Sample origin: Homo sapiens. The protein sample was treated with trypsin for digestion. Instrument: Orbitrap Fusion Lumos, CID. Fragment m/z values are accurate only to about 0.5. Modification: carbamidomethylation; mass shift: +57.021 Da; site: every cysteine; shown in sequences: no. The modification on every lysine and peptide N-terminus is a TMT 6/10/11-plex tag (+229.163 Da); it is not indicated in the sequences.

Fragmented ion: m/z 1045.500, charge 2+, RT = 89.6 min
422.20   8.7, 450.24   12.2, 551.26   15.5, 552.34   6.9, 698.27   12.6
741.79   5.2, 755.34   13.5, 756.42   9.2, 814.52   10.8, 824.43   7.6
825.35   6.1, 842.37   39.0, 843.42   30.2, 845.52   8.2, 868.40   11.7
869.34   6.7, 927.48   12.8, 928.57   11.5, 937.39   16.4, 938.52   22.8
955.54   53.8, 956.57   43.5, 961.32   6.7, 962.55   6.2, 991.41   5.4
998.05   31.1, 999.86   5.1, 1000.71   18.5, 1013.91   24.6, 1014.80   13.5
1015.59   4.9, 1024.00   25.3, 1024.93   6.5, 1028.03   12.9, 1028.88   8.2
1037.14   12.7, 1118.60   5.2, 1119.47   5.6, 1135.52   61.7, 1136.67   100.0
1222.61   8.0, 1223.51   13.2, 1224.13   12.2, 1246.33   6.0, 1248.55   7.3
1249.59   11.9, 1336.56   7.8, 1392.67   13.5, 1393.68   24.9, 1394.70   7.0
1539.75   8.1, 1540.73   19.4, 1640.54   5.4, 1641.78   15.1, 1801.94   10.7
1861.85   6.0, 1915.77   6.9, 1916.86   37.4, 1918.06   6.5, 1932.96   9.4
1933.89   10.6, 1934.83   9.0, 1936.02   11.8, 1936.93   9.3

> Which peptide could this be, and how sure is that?
#1 GYTFGSLPGLSMCAEDR (confidence 0.99)

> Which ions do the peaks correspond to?
a2 (422.20) | b2 (450.24) | b3 (551.26) | b3 13C (552.34) | b4 (698.27) | b5 (755.34) | a6 (814.52) | b6-H2O (824.43) | b6 (842.37) | y7 (868.40) | y7 13C (869.34) | a7 (927.48) | b7-H2O (937.39) | b7 (955.54) | y10-NH3 (1118.60) | y10 (1135.52) | b10 (1222.61) | y11 (1248.55) | y13 (1392.67) | y14 (1539.75) | y15 (1640.54) | b16 (1915.77)

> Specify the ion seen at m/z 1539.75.
m/z 1539.75 represents y14, namely the last 14 residues (FGSLPGLSMCAEDR), charge 1+.